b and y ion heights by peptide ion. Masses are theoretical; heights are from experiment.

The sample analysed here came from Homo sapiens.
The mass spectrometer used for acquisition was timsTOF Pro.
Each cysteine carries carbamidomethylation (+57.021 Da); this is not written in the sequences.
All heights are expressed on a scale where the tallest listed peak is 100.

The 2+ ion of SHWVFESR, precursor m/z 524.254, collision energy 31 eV
225.0982 ... 55 (b2)
262.1510 ... 58 (y2)
391.1936 ... 70 (y3)
411.1775 ... 52 (b3)
510.2459 ... 65 (b4)
538.2620 ... 52 (y4)
637.3304 ... 91 (y5)
823.4097 ... 100 (y6)
960.4686 ... 37 (y7)

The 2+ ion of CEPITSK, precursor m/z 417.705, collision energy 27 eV
335.1925 ... 51 (y3)
448.2766 ... 100 (y4)
545.3293 ... 65 (y5)
601.2650 ... 69 (b5)
674.3719 ... 31 (y6)

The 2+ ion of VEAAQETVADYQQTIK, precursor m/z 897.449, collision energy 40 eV
229.1183 ... 76 (b2)
300.1554 ... 61 (b3)
361.2445 ... 52 (y3)
371.1925 ... 14 (b4)
489.3031 ... 34 (y4)
499.2511 ... 51 (b5)
617.3617 ... 44 (y5)
628.2937 ... 90 (b6)
729.3414 ... 51 (b7)
780.4250 ... 45 (y6)
828.4098 ... 58 (b8)
895.4520 ... 69 (y7)
899.4469 ... 64 (b9)
966.4891 ... 100 (y8)
1014.4738 ... 55 (b10)
1065.5575 ... 88 (y9)
1166.6052 ... 5 (y10)
1295.6478 ... 53 (y11)
1423.7063 ... 33 (y12)
1494.7434 ... 34 (y13)
1565.7806 ... 37 (y14)

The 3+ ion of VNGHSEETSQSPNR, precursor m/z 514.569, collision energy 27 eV
377.1617 ... 36 (b7++)
386.2146 ... 100 (y3)
473.2467 ... 73 (y4)
601.3052 ... 16 (y5)
624.2736 ... 64 (b6)
688.3373 ... 57 (y6)
789.3849 ... 32 (y7)
941.3959 ... 36 (b9)

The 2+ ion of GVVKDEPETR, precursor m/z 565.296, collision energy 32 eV
276.1666 ... 29 (y2)
502.2620 ... 83 (y4)
631.3046 ... 94 (y5)
746.3315 ... 100 (y6)
854.4254 ... 76 (b8)
874.4265 ... 60 (y7)

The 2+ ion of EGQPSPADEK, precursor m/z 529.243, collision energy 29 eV
315.1299 ... 29 (b3)
391.1823 ... 24 (y3)
559.2722 ... 100 (y5)
646.3043 ... 21 (y6)
743.3570 ... 33 (y7)

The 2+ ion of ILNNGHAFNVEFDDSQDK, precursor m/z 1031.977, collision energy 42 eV
592.2573 ... 76 (y5)
649.3416 ... 100 (b6)
854.3527 ... 50 (y7)
1196.5066 ... 90 (y10)
1209.6011 ... 80 (b11)
1414.6121 ... 82 (y12)

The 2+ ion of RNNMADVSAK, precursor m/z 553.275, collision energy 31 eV
305.1819 ... 79 (y3)
404.2504 ... 100 (y4)
516.2347 ... 59 (b4)
587.2719 ... 45 (b5)
702.2988 ... 75 (b6)
801.3672 ... 53 (b7)
888.3992 ... 59 (b8)
959.4363 ... 68 (b9)

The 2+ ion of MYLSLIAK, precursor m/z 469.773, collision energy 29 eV
218.1499 ... 77 (y2)
444.3181 ... 51 (y4)
531.3501 ... 52 (y5)
644.4341 ... 100 (y6)
807.4975 ... 31 (y7)

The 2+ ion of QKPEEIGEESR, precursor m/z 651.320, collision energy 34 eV
391.1936 ... 47 (y3)
520.2361 ... 39 (y4)
577.2576 ... 52 (y5)
690.3417 ... 44 (y6)
819.3843 ... 33 (y7)
948.4269 ... 28 (y8)
1045.4796 ... 100 (y9)

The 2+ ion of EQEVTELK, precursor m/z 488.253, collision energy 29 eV
260.1969 ... 100 (y2)
387.1510 ... 43 (b3)
389.2395 ... 68 (y3)
486.2195 ... 55 (b4)
490.2871 ... 71 (y4)
589.3555 ... 40 (y5)
718.3981 ... 48 (y6)

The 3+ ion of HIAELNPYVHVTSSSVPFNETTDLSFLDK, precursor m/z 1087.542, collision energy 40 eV
251.1503 ... 79 (b2)
587.8038 ... 94 (b10++)
609.3243 ... 40 (y5)
637.3380 ... 76 (b11++)
678.3569 ... 15 (b6)
687.8619 ... 68 (b12++)
731.3779 ... 63 (b13++)
763.8723 ... 59 (y13++)
774.8939 ... 79 (b14++)
813.4065 ... 63 (y14++)
818.4099 ... 14 (b15++)
837.4352 ... 77 (y7)
856.9225 ... 14 (y15++)
867.9441 ... 50 (b16++)
938.4730 ... 100 (b8)
938.4829 ... 43 (y8)
994.4784 ... 35 (y18++)
1037.5415 ... 39 (b9)
1112.5420 ... 83 (y20++)
1273.6688 ... 42 (b11)
1292.1343 ... 52 (y23++)
1526.7373 ... 23 (y13)

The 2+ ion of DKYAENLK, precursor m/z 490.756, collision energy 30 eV
374.2398 ... 95 (y3)
407.1925 ... 59 (b3)
503.2824 ... 42 (y4)
574.3195 ... 67 (y5)
721.3151 ... 31 (b6)
737.3828 ... 100 (y6)

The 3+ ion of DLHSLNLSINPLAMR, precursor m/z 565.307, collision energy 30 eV
294.1703 ... 80 (y5++)
306.1594 ... 40 (y2)
366.1772 ... 48 (b3)
453.2092 ... 51 (b4)
490.2806 ... 63 (y4)
566.2933 ... 61 (b5)
587.3334 ... 87 (y5)
680.3362 ... 100 (b6)
701.3763 ... 47 (y6)
793.4203 ... 83 (b7)
814.4604 ... 44 (y7)
880.4523 ... 51 (b8)
901.4924 ... 42 (y8)
993.5364 ... 37 (b9)
1107.5793 ... 54 (b10)